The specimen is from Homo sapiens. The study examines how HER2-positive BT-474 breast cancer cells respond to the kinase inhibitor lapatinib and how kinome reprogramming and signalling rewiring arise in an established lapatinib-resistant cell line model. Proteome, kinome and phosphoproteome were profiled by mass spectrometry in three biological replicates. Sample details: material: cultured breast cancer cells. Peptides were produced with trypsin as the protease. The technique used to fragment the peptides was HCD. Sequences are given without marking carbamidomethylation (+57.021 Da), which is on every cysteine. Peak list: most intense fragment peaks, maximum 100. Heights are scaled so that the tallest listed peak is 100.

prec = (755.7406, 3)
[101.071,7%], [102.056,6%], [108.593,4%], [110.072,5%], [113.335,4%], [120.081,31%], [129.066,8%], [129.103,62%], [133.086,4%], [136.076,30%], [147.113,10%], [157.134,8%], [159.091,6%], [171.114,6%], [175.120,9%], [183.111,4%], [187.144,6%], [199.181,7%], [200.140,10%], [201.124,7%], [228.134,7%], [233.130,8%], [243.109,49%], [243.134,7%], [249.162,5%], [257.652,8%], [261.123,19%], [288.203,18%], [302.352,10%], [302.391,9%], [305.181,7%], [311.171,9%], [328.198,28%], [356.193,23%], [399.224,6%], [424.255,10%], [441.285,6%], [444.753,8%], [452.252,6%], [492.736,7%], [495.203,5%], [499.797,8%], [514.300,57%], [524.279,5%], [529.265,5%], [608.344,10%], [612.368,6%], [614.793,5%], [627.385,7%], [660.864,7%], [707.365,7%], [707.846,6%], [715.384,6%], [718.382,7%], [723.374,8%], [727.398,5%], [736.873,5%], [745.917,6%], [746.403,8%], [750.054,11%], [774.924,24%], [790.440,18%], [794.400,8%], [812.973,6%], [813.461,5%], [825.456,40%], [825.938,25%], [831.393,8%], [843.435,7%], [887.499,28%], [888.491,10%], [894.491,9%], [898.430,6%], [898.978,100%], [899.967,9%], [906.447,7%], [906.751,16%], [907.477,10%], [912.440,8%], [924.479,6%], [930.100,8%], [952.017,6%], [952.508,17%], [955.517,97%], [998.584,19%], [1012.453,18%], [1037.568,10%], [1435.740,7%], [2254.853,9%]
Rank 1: AGNILFTLDGDIKLADFGVSAK
ID confidence: 0.99
Alternative assignments: none found
Elemental formula: C103H165N25O32
Matched intensity: 49%
Observed mass: 2264.200 Da
Order not fixed by the main ion series: A1-G2, G10-K13, F17-V19, S20-A21
Interpreted peaks:
a2: 101.071
immonium F: 120.081
b2: 129.066
y1-H2O: 129.103
y1: 147.113
y2-H2O: 200.140
y2-NH3: 201.124
internal-NI: 228.134
b3: 243.109
y3: 305.181
a4: 328.198
b4: 356.193
b5-NH3: 452.252
y6: 608.344
y13²⁺: 660.864
y14²⁺: 718.382
y7: 723.374
b14-H2O²⁺: 727.398
parent-NH3³⁺: 750.054
y15²⁺: 774.924
y8: 794.400
b8-NH3: 813.461
y16²⁺: 825.456
y17²⁺: 898.978
y9: 907.477
y18²⁺: 955.517
y14: 1435.740